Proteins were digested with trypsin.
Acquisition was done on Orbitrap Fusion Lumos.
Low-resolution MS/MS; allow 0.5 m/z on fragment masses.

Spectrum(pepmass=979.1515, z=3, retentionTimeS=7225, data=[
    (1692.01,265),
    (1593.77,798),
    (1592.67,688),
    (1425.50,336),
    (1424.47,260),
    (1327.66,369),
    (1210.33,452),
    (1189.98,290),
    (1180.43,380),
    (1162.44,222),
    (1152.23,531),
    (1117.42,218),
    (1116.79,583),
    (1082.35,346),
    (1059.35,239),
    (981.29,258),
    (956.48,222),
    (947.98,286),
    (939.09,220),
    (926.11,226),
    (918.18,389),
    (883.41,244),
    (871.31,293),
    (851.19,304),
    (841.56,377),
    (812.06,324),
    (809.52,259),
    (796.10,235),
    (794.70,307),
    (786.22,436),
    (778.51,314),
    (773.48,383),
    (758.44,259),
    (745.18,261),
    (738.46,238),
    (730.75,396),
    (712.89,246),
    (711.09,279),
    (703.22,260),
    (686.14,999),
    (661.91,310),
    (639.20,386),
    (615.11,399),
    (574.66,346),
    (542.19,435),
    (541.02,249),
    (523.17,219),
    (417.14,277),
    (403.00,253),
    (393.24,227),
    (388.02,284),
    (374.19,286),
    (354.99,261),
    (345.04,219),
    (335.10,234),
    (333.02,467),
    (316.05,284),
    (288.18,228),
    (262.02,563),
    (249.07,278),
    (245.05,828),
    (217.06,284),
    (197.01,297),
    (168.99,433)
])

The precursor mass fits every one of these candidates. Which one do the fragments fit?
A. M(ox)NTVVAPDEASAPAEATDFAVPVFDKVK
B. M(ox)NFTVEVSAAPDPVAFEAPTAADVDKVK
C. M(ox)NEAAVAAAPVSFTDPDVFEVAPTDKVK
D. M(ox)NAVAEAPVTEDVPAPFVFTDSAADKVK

Candidate D.

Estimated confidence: 99%
Identified fragments:
374.19,y3 +KVK
417.14,y8++
1180.43,y11 +VFT
1327.66,y12 +F
1424.47,y13 +P
1592.67,y15 +PA
1692.01,y16 +V
1116.79,y21++
745.18,y21+++
812.06,y23+++ +EA
262.02,b2 +M(ox)N
333.02,b3 +A
703.22,b7
1162.44,y11-H2O
615.11,b6-NH3
871.31,a9
245.05,y4++ or b2-NH3
316.05,b3-NH3 or y6++
712.89,y13++ or y20+++
1593.77,y15 isotope